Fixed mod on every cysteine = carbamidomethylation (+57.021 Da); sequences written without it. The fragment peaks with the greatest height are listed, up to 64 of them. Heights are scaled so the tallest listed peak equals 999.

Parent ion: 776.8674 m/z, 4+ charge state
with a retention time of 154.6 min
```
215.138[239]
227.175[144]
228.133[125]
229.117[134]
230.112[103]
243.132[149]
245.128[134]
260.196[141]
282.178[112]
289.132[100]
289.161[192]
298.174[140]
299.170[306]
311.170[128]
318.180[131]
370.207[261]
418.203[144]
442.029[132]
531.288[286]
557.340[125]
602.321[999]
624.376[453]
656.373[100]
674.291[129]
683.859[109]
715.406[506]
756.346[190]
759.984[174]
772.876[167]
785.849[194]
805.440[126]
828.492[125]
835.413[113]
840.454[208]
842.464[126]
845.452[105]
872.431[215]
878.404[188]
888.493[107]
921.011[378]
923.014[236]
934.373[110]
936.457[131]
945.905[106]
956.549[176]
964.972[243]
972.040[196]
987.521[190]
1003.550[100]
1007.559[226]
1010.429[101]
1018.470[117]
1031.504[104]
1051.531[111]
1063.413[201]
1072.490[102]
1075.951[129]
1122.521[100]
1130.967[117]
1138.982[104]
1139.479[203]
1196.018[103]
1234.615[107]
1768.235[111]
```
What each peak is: 289.161 is y2 +NR, 418.203 is y3 +E, 531.288 is y4 +L, 602.321 is y5 +A, 715.406 is y6 +I, 828.492 is y7 +L, 956.549 is y8 +Q, 1010.429 is b19^2, 1138.982 is b21^2 +EQ, 299.170 is int. LGQ, 1139.479 is b21^2 iso1
Peptide: M[Oxidation]STSKSNMSDLGQSLYAMAEQLIALENR [0.35] or MSTSKSNMSDLGQSLYAM[Oxidation]AEQLIALENR [0.30] or MSTSKSNM[Oxidation]SDLGQSLYAMAEQLIALENR [0.25]
Localization is not certain.
Source protein: Complement C1q-like protein 4 (LOC115590163, A0A671VUP3)

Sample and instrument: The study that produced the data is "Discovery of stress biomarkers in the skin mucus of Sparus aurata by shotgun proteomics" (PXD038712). The analysed material came from Sparus aurata. Conditions of this sample: material: skin mucus; treatment: hypoxia. Protease: trypsin. Tandem mass spectra were obtained on Q Exactive.